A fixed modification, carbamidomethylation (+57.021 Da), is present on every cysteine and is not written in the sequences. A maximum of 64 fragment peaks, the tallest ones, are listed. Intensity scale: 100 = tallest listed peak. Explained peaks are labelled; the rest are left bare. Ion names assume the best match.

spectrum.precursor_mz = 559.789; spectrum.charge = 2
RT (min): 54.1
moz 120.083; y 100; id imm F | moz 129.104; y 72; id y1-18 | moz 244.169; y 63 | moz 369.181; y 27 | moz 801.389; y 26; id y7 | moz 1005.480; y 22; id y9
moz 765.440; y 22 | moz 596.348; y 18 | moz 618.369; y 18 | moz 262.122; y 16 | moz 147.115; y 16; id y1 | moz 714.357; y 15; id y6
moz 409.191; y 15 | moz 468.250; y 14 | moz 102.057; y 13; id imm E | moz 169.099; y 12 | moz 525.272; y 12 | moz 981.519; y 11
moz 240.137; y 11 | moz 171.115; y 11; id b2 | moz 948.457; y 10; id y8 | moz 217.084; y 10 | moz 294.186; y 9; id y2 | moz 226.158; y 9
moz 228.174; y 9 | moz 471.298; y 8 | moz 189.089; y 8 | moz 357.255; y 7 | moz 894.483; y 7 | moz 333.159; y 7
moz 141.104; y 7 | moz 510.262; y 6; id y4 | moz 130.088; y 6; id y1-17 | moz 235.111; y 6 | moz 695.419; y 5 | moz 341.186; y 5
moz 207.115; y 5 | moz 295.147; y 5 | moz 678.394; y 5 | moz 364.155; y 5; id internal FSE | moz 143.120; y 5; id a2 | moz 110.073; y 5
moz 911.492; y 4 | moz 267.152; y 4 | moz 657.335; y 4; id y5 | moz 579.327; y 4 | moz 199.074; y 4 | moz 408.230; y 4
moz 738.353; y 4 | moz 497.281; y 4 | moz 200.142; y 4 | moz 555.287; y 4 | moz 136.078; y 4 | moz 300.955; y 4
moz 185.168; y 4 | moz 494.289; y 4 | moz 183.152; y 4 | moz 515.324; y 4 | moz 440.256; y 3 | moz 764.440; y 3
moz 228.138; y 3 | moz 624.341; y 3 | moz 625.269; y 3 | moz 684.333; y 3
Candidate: LGFSGFSEFK
Estimated probability: 99%
Modified residues: none; Explained intensity: 43%; Backbone bonds with an ion: 8 of 9; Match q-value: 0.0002; Protein: MurR/RpiR family transcriptional regulator (RAK27_01590, A0AAW9K0N9); Protein's organism: Carnobacterium maltaromaticum; Observed mass: 1117.563 Da; Order not fixed by the main ion series: S7-E8

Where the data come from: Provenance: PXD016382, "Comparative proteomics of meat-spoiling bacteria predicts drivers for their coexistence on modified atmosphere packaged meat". Experimental condition: material: bacterial cells; medium: meat simulation medium; time: exponential growth phase. Peptides were generated by digestion with trypsin. Instrument = Q Exactive HF-X; fragmentation = HCD.